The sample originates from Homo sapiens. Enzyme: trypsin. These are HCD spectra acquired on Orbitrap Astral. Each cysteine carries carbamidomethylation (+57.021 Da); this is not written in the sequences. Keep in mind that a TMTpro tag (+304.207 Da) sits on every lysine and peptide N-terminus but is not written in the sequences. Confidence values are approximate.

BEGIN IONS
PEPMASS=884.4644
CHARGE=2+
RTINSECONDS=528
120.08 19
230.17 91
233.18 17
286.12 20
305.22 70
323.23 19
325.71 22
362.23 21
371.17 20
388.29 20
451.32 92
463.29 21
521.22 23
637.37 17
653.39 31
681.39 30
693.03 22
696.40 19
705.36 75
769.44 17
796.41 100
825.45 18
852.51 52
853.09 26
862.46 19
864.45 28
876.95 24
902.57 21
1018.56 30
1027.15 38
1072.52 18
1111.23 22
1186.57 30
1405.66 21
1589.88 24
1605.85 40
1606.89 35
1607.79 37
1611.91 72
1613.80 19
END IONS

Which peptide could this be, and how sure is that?
GTAFDFENMK, probability 0.99

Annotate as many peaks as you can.
imm F: 120.08
cleaved tag: 305.22
b1: 362.23
y1: 451.32
b2: 463.29
a4: 653.39
b4: 681.39
y3: 696.40
b5: 796.41
y4: 825.45
b7: 1072.52
b8: 1186.57